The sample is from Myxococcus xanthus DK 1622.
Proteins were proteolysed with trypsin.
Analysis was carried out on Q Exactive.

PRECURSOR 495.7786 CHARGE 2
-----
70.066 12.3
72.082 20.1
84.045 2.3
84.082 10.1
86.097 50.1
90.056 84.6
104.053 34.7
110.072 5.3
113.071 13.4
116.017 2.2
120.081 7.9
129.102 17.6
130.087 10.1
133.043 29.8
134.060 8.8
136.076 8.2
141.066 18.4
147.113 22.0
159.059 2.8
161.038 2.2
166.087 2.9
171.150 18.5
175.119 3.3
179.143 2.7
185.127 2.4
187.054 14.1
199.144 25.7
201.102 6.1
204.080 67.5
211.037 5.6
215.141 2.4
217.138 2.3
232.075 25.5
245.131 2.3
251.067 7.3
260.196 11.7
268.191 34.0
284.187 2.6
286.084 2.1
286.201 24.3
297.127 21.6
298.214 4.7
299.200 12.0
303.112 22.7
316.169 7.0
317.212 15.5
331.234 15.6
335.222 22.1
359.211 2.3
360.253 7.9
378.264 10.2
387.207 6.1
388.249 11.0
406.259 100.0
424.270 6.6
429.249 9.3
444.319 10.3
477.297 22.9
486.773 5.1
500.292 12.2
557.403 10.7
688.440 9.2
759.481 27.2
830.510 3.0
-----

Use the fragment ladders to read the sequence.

Precursor: m/z 495.7786; charge: 2+; neutral mass: 989.543 Da.

Start at 19.018 (water plus a proton) and follow the y series from the C-terminus:
y1 147.113: +128.095 = K
y2 260.196: +113.083 = L/I
y3 331.234: +71.038 = A
y4 444.319: +113.085 = L/I
y5 557.403: +113.084 = L/I
y6 688.440: +131.037 = M
y7 759.481: +71.041 = A
y8 830.510: +71.029 = A
Gap from the last y ion to MH+: 160.04 = C(+57.02)

Starting from a proton (1.007), the b series reads from the N-terminus:
b2 232.075: +231.068 = possibly A + C(+57.02) (order not shown)
b3 303.112: +71.037 = A

The peptide that matches is C(+57.02)AAMILALK, with a calculated mass of 989.540 Da. Note that the steps do not separate L from I.

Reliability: 99%
Fragment annotation: 84.08 imm. K-NH3, 86.10 imm. L/I, 104.05 imm. M, 129.10 y1-H2O+, 130.09 y1-NH3+, 133.04 a1+, 147.11 y1+, 204.08 a2+, 232.08 b2+, 260.20 y2+, 298.21 internal ILA, 303.11 b3+, 316.17 internal AMI, 331.23 y3+, 387.21 internal AAMI, 444.32 y4+, 486.77 precursor-H2O++, 557.40 y5+, 688.44 y6+, 759.48 y7+, 830.51 y8+